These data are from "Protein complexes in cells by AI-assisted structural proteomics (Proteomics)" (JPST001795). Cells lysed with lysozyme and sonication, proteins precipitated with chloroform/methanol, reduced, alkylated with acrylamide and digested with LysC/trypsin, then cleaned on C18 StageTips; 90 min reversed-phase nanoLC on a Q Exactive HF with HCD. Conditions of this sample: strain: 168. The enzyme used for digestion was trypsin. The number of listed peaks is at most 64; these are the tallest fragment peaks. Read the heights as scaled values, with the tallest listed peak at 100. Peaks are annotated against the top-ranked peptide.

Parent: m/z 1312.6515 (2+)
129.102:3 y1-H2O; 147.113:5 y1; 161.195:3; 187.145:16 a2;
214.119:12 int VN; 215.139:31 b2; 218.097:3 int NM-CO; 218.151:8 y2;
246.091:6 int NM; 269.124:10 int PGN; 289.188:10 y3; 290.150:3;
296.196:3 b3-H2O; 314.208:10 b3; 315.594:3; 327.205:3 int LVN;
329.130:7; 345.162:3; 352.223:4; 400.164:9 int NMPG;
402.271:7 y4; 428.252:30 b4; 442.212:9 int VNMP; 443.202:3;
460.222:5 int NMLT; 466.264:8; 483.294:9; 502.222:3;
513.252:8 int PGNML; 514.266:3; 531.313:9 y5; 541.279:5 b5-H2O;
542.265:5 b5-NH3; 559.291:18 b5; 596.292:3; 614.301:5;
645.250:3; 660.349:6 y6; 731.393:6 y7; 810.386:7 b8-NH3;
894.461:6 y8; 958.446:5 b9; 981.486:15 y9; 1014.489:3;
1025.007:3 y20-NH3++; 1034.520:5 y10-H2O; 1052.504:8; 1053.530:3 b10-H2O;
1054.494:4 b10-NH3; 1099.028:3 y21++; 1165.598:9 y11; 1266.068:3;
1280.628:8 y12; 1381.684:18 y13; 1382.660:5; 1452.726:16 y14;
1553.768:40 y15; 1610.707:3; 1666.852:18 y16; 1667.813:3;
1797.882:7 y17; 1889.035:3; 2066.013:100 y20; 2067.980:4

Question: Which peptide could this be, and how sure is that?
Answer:
1. TLVNMPGNMLTATDLASYAEELAAK, almost certain